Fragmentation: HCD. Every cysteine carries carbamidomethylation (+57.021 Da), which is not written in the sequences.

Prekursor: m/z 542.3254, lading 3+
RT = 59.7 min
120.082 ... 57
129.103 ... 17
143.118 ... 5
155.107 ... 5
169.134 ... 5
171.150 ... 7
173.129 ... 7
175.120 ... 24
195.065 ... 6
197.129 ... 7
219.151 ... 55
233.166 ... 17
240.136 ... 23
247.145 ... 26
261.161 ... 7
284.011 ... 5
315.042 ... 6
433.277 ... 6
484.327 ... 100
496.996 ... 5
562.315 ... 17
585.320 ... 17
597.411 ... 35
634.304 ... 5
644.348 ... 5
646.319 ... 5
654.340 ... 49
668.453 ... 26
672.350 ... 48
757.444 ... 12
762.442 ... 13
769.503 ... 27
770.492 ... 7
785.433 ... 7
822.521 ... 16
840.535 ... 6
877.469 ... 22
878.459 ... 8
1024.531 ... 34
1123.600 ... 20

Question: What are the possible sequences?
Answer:
- RSPPFSLATALPVLR - 99%

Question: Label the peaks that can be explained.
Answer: 120.082 (immonium F) | 169.134 (PV-CO internal) | 175.120 (y1) | 197.129 (PV internal) | 484.327 (y4) | 562.315 (b11-H2O^2) | 585.320 (b5) | 597.411 (y5) | 654.340 (b6-H2O) | 668.453 (y6) | 672.350 (b6) | 757.444 (a7) | 769.503 (y7) | 785.433 (b7) | 822.521 (y8-H2O) | 840.535 (y8)

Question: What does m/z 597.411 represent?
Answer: m/z 597.411 corresponds to y5, i.e. the last 5 residues (LPVLR), charge 1+.

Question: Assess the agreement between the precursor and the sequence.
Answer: The calculated m/z equals 542.3226; accordingly, the error equals +5.1 ppm.